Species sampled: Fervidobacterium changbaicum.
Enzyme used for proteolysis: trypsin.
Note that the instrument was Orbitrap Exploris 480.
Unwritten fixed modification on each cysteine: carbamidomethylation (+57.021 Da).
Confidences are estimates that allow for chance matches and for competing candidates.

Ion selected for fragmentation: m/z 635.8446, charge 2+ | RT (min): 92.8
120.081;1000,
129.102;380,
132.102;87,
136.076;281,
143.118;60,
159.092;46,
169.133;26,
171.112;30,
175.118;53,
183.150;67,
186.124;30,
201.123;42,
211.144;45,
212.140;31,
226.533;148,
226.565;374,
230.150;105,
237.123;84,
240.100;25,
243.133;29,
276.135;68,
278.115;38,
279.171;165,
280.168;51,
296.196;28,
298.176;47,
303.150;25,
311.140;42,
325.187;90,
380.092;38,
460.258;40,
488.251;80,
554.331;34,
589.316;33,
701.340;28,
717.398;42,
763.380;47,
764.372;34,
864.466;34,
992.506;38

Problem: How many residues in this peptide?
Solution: 10 residues in total.

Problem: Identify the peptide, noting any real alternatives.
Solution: TKPLNYFQFL
P(correct): 0.99

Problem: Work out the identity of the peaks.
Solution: 120.08 immonium F | 132.10 y1 | 136.08 immonium Y | 183.15 int. PL-CO | 211.14 int. PL | 212.14 b2-H2O | 230.15 b2 | 276.14 int. FQ | 278.12 int. NY | 279.17 y2 | 311.14 int. YF | 325.19 int. PLN | 488.25 b8-NH3++ | 554.33 b5 | 717.40 b6 | 763.38 int. PLNYFQ | 864.47 b7

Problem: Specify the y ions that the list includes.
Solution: y1 and y2.

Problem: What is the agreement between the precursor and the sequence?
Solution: Calculated m/z: 635.8452; error: -0.9 ppm.

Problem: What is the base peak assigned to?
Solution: The peak at m/z 120.081 is immonium F: the immonium ion of phenylalanine.

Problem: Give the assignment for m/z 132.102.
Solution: The peak at m/z 132.102 is assigned to y1, which represents the last residue (L), charge 1+.